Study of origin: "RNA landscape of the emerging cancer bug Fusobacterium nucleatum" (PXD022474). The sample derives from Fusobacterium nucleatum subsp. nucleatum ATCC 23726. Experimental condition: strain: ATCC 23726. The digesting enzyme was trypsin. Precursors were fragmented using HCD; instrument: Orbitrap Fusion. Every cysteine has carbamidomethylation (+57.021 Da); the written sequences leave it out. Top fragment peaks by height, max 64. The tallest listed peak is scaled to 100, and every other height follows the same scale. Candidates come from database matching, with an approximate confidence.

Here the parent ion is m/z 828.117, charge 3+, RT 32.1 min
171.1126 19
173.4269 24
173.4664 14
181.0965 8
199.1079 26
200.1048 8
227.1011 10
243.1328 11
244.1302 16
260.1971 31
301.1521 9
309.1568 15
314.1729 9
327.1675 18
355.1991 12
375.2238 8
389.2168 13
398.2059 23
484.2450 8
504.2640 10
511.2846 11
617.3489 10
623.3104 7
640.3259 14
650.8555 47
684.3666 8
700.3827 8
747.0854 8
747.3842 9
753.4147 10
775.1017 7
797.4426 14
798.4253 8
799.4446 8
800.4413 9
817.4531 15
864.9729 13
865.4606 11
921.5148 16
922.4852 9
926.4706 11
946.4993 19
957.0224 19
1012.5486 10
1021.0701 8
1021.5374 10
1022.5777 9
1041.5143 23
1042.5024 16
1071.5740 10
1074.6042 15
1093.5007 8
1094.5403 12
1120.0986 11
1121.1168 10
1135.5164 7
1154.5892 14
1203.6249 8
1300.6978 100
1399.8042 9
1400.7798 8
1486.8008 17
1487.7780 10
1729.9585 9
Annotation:
* 260.1971 = y_2 +LK
* 375.2238 = y_3 +D
* 504.2640 = y_4 +E
* 617.3489 = y_5 +L
* 817.4531 = y_7 +SL
* 946.4993 = y_8 +E
* 1074.6042 = y_9 +K
* 1203.6249 = y_10 +E
* 1300.6978 = y_11 +P
* 650.8555 = y_11 2+
* 700.3827 = y_12 2+ +V
* 1486.8008 = y_13 +S
* 800.4413 = y_14 2+ +L
* 864.9729 = y_15 2+ +E
* 921.5148 = y_16 2+ +I
* 957.0224 = y_17 2+ +A
* 1021.0701 = y_18 2+ +Q
* 1071.5740 = y_19 2+ +T
* 1120.0986 = y_20 2+ +P
* 244.1302 = b_3 +AAT
* 799.4446 = y_7-H2O
* 1012.5486 = y_18-NH3 2+
* 623.3104 = b_7-H2O
* 171.1126 = internal TP-CO
* 181.0965 = internal TP-H2O
* 199.1079 = internal TP
* 200.1048 = internal QA
* 227.1011 = internal PE
* 243.1328 = internal IE
* 301.1521 = internal TQA
* 309.1568 = internal PTQ-H2O
* 314.1729 = internal AIE
* 327.1675 = internal PTQ
* 355.1991 = internal PEK
* 398.2059 = internal PTQA
* 511.2846 = internal PTQAI
* 640.3259 = internal PTQAIE
Putative IDs:
1. AATPTQAIELSVPEKESLLEDLK, probability 99%
Modified residues: none
Elemental formula: C109H184N26O39
Calculated mass: 2481.3214 Da
Intensity explained: 67%
Bonds covered: 18 of 22
Precursor neutral mass: 2481.329 Da